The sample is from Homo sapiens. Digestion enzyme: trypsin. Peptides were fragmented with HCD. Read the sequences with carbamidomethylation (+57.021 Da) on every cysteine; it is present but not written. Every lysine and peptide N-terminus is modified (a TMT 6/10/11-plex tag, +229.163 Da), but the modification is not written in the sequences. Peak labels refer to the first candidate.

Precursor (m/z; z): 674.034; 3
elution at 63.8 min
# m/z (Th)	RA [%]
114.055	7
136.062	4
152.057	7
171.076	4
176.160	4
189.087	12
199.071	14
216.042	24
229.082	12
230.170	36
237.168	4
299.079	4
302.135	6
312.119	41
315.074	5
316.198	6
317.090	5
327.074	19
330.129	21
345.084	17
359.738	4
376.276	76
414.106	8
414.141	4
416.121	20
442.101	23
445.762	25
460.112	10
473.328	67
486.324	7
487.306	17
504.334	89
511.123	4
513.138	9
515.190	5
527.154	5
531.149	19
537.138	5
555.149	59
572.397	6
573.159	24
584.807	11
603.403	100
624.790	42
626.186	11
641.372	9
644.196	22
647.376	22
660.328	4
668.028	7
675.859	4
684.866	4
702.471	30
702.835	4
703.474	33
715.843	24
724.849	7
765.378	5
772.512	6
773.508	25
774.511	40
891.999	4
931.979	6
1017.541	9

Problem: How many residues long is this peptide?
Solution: Residues: 11.

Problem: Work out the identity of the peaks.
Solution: 376.28: y(1) | 473.33: y(2) | 624.79: b(6)++ | 230.17: whole tag | 445.76: b(4)++ | 715.84: b(8)-H2O++ | 573.16: internal DY[+79.9663]DV | 216.04: imm(Y(ph)) | 641.37: precursor-H3PO4+++ | 668.03: precursor-H2O+++ | 724.85: b(8)++ | 772.51: y(5) | 572.40: y(3) | 765.38: b(9)-H2O++ | 237.17: y(2)++ | 359.74: b(2)++

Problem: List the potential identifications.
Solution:
1) MKGDY[+79.9663]DVTVPK (confidence 99%)